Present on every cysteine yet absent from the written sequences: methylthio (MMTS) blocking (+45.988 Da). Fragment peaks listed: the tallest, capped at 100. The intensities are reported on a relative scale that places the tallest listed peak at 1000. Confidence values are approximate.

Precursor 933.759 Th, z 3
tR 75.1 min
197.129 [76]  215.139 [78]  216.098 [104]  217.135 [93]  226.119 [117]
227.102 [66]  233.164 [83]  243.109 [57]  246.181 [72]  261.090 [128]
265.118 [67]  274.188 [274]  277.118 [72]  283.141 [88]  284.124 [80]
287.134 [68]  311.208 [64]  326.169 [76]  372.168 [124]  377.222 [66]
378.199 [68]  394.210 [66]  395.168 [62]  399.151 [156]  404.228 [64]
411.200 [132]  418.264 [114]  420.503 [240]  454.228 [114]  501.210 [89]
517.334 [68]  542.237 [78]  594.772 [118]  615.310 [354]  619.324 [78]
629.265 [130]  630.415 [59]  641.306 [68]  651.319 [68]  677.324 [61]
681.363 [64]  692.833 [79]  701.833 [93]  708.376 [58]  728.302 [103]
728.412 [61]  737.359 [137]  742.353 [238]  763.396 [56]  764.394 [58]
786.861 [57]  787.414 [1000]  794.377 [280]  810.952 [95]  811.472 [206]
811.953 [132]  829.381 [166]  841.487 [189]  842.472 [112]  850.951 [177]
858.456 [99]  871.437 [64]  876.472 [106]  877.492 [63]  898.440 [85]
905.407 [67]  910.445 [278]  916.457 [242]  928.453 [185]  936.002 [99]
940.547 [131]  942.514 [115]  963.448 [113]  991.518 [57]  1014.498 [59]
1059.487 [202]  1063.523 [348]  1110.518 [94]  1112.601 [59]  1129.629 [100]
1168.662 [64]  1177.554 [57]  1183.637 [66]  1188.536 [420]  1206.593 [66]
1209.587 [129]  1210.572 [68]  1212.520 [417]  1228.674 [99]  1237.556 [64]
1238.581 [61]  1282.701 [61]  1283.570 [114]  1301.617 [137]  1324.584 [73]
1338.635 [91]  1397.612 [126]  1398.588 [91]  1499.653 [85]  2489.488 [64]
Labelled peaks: -
Leading candidate: unidentified
Observed mass: 2798.255 Da

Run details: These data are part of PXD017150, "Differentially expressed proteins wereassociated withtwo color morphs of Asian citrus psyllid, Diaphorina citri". The sample was sourced from Diaphorina citri. Proteins were digested with trypsin. The instrument in this experiment was Q Exactive.